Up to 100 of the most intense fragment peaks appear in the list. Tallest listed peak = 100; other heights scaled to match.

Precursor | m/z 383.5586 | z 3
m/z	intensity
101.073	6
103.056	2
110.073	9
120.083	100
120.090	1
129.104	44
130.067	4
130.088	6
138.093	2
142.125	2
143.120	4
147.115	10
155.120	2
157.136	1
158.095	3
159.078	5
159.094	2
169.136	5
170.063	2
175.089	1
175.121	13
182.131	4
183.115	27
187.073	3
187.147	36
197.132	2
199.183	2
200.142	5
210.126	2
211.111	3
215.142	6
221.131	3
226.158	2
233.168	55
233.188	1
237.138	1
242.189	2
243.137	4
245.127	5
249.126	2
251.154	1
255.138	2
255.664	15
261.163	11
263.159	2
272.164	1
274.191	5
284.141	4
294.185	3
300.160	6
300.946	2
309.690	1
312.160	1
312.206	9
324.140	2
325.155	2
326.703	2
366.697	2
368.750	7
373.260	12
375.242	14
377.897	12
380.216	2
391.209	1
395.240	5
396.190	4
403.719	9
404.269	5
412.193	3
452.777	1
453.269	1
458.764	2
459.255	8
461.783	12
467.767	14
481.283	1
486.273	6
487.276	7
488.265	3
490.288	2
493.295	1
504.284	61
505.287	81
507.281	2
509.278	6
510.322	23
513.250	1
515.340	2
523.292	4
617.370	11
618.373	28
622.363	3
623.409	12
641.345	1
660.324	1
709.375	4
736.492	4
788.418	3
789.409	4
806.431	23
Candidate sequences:
#1 TLKPWQTFK 0.99
Mods: none; Molecular formula: C56H85N13O13; Precursor mass error: +13.0 ppm; Bonds covered: 6 of 8; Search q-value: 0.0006; Species: Leuconostoc gasicomitatum; Measured neutral mass: 1147.654 Da; Stretches of unproven order: T1-L2, Q6-T7
Fragment ions:
imm Q: 101.073
imm F: 120.083
y1-H2O: 129.104
y1-NH3: 130.088
y1: 147.115
imm W: 159.094
a2: 187.147
b2-H2O: 197.132
b2: 215.142
y2: 294.185
y6++: 403.719
y7-H2O++: 458.764
y7-NH3++: 459.255
y7++: 467.767
y4-H2O: 505.287
int PWQT: 513.250
y4: 523.292
int PWQTF: 660.324
y5: 709.375
y6-H2O: 788.418
y6-NH3: 789.409
y6: 806.431

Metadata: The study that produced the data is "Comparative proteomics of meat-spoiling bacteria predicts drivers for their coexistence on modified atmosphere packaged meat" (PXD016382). The sample was digested using trypsin. Fragmentation by HCD; spectra measured on Q Exactive HF-X.